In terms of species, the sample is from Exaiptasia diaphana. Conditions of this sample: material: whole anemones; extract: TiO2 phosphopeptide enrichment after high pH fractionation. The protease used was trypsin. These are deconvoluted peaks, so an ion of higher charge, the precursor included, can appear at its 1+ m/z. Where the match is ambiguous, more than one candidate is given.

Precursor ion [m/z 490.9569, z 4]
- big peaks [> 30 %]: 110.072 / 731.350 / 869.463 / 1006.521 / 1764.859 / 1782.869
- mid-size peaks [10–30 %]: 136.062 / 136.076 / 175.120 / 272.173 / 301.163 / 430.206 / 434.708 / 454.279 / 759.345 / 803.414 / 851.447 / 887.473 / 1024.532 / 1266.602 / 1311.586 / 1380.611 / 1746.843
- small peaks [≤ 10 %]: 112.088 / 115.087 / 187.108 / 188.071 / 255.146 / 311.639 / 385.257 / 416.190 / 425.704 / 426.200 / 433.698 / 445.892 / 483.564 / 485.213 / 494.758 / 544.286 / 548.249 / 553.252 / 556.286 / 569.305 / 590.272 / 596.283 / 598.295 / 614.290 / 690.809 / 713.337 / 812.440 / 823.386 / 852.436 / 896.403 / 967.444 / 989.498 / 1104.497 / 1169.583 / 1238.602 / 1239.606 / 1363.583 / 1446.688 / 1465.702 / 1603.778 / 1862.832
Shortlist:
* GSREPS(ph)YHGSRDS(ph)LPR (85%)
* GSREPS(ph)YHGS(ph)RDSLPR (15%)
Formula: C74H119N27O32P2; Precursor mass error: -0.2 ppm; Explained intensity: 49%; Source protein: G-protein coupled receptors family 1 profile domain-containing protein (A0A913X7H3); Position in protein: 468-483; Species: Exaiptasia diaphana; Stretches of unproven order: G1-R3, P5-Y7, G9-S10, R11-S13
Fragment assignments for the leading candidate: y1 +R 175.120 | y2 +P 272.173 | y3 +L 385.257 | y6 +RDS(ph) 823.386 | y8 +GS 967.444 | y9 +H 1104.497 | b3 +GSR 301.163 | b4 +E 430.206 | y2-NH3 255.146 | y4-H3PO4 454.279 | y5-H3PO4 569.305 | y7-H3PO4 812.440 | y8-H3PO4 869.463 | y9-H3PO4 1006.521 | y10-H3PO4 1169.583 | b6-H3PO4 596.283 | b7-H3PO4 759.345 | b8-H3PO4 896.403 | b12-H3PO4 1311.586 | internal-GSRD 416.190 | imm H 110.072 | imm R-NH3 112.088 | imm Y 136.076